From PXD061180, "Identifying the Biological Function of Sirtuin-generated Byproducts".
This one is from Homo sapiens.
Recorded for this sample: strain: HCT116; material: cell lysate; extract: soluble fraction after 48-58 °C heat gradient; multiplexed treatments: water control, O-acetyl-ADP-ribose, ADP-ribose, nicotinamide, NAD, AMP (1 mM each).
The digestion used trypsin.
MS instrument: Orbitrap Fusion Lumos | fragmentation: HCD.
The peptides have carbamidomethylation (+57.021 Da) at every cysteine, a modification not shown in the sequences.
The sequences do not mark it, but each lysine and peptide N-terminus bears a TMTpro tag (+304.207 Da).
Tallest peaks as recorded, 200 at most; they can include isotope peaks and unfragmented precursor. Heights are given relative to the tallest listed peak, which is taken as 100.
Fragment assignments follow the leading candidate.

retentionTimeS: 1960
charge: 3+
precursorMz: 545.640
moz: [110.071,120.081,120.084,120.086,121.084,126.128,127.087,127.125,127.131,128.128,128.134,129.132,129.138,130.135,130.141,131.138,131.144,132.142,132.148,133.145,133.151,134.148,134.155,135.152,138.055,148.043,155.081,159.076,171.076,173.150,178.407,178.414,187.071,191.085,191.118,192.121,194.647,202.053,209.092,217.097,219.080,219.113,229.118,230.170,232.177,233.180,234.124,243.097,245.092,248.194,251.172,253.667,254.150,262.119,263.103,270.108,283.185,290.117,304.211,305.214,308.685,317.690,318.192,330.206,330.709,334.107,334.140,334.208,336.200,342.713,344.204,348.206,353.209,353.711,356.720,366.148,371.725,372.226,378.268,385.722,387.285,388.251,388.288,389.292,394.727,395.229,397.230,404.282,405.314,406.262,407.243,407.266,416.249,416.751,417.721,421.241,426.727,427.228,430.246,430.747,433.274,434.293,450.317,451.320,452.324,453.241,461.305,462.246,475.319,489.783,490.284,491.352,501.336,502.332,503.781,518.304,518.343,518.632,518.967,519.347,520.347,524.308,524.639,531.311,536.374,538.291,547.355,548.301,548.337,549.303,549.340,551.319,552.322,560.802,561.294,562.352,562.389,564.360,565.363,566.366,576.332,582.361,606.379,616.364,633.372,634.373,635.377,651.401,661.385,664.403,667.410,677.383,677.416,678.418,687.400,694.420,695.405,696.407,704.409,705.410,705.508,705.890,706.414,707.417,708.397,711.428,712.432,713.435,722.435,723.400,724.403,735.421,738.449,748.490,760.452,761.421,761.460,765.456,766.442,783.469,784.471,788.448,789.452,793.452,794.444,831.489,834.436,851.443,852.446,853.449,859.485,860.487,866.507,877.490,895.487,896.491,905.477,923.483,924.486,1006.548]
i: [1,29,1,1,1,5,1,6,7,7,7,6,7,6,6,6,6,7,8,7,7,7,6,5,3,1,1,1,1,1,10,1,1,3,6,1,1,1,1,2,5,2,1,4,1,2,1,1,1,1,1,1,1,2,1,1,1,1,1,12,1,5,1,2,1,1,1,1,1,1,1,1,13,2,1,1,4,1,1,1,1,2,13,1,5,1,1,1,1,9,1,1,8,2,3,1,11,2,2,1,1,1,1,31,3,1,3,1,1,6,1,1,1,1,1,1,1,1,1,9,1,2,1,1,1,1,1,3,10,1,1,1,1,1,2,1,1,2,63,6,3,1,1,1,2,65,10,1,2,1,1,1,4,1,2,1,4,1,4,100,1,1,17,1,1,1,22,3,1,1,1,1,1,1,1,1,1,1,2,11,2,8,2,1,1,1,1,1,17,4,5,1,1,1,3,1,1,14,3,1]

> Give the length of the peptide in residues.
Length: 9 residues.

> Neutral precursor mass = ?
In daltons, 1633.898, from (m/z − 1.00728) × 3.

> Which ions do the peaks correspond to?
451.32 -> y1 +K, 565.36 -> y2 +N, 283.19 -> y2²⁺, 712.43 -> y3 +F, 356.72 -> y3²⁺, 783.47 -> y4 +A, 406.26 -> b1 +T, 519.35 -> b2 +L, 634.37 -> b3 +D, 705.41 -> b4 +A, 852.45 -> b5 +M(+15.99), 923.48 -> b6 +A, 434.29 -> y1-NH3, 547.36 -> y2-H2O, 548.34 -> y2-NH3, 694.42 -> y3-H2O, 695.41 -> y3-NH3, 348.21 -> y3-NH3²⁺, 765.46 -> y4-H2O, 766.44 -> y4-NH3, 866.51 -> y5-CH4SO, 501.34 -> b2-H2O, 616.36 -> b3-H2O, 687.40 -> b4-H2O, 788.45 -> b5-CH4SO, 834.44 -> b5-H2O, 859.49 -> b6-CH4SO, 905.48 -> b6-H2O, 1006.55 -> b7-CH4SO, 378.27 -> a1, 491.35 -> a2, 606.38 -> a3, 677.42 -> a4, 895.49 -> a6, 524.31 -> precursor-CH4SO³⁺, 159.08 -> internal DA-CO, 187.07 -> internal DA, 191.09 -> internal AM(+15.99)-CO, 191.12 -> internal AF-CO, 219.08 -> internal AM(+15.99), 219.11 -> internal AF, 229.12 -> internal LD, 234.12 -> internal FN-CO, 262.12 -> internal FN, 290.12 -> internal AM(+15.99)A, 334.11 -> internal DAM(+15.99), 366.15 -> internal M(+15.99)AF, 120.08 -> imm(F), 305.21 -> whole tag, 126.13 -> reporter, 127.13 -> reporter, 127.13 -> reporter, 128.13 -> reporter, 128.13 -> reporter, 129.13 -> reporter, 129.14 -> reporter, 130.14 -> reporter, 130.14 -> reporter, 131.14 -> reporter, 131.14 -> reporter, 132.14 -> reporter, 132.15 -> reporter, 133.15 -> reporter, 133.15 -> reporter, 134.15 -> reporter, 134.16 -> reporter, 135.15 -> reporter, 121.08 -> imm(F)+i, 192.12 -> internal AF-CO+i, 407.27 -> b1+i, 452.32 -> y1+i, 520.35 -> b2+i, 524.64 -> precursor-CH4SO³⁺+i, 549.34 -> y2-NH3+i, 566.37 -> y2+i, 635.38 -> b3+i, 678.42 -> a4+i, 696.41 -> y3-NH3+i, 706.41 -> b4+i, 707.42 -> b4+2i, 713.44 -> y3+i, 784.47 -> y4+i, 789.45 -> b5-CH4SO+i, 853.45 -> b5+i, 860.49 -> b6-CH4SO+i, 896.49 -> a6+i, 924.49 -> b6+i

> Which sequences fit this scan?
#1 TLDAM(+15.99)AFNK (99%)

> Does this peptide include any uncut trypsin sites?
No, none.